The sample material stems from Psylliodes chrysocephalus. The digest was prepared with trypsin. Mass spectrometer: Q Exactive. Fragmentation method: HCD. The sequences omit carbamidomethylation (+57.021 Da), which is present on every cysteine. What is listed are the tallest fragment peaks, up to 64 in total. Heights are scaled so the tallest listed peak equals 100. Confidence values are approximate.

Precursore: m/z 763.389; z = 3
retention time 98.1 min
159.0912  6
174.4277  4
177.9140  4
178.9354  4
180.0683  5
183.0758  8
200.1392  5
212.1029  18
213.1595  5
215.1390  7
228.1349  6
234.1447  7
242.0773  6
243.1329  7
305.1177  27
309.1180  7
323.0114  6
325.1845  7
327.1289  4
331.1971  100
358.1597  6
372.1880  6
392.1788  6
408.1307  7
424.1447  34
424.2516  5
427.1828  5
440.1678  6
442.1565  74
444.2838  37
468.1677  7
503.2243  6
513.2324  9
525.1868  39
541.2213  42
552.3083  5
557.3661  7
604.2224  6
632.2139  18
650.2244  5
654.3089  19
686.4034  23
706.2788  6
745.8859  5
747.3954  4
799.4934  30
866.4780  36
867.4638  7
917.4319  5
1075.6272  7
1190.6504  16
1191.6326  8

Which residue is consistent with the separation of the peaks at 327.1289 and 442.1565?
Spacing 115.0276 -> aspartate (D), residue mass 115.0269.

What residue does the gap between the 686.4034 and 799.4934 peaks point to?
Measured gap 113.0900 versus residue mass 113.0841: a match to leucine or isoleucine (L/I).

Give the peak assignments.
ion	m/z
y2	234.14
y3	331.20
y4	444.28
y5	557.37
y6	686.40
y7	799.49
y9	1075.63
y10	1190.65
b2	183.08
b4	327.13
b5	442.16
b6	541.22
b7	654.31
b4-H2O	309.12
b5-H2O	424.14
a3	212.10
a6	513.23
int. VL	213.16
int. LE-CO	215.14
int. LE	243.13
int. LED	358.16
int. IDY	392.18

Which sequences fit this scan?
[-17.0265]-QAGSDVLEDSIDYLLELLPSK [0.99]